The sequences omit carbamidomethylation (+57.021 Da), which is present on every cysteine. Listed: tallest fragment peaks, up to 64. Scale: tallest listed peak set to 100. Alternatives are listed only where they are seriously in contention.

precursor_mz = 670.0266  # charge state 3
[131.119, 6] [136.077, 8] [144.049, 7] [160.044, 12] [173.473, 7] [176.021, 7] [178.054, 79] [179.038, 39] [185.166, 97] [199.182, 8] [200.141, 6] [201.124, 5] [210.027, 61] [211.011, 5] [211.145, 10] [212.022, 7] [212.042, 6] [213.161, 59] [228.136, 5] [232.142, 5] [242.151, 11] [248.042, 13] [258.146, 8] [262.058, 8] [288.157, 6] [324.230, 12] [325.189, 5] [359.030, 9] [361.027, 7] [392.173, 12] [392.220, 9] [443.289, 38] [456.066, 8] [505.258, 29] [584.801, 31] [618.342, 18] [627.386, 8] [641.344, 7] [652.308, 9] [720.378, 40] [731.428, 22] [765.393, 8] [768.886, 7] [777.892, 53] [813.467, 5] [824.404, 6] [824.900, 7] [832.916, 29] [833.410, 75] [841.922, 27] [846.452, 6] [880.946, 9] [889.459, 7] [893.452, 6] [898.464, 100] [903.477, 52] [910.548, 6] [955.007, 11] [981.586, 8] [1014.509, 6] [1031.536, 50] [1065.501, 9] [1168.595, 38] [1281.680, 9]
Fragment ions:
a2 185.17
b2 213.16
y2 232.14
int IQ 242.15
y3 392.17
y4 505.26
y10++ 584.80
y5 618.34
y11++ 641.34
y13++ 720.38
y6 731.43
y14-H2O++ 768.89
y14++ 777.89
y15-H2O++ 832.92
y15-NH3++ 833.41
y15++ 841.92
y7 846.45
y16-H2O++ 889.46
y16++ 898.46
y8 903.48
y17++ 955.01
y9-NH3 1014.51
y9 1031.54
y10 1168.60
y11 1281.68
Candidate: VIIQDGTLHQGDIILCGR (confidence 0.99)
Molecular formula: C86H146N26O27S
Calculated mass: 2007.0571 Da
Precursor mass error: +0.4 ppm
Cleavages seen: 15 of 17
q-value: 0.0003
Protein match: Translation initiation factor IF-2 (infB, Q1Q1G5)
Organism: Kuenenia stuttgartiensis
Order taken from the database: G6-T7, G17-R18

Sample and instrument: Sample: Candidatus Kuenenia stuttgartensis. Enzymatic digestion was performed using trypsin. Instrument used: Orbitrap Fusion. Fragmentation used: HCD.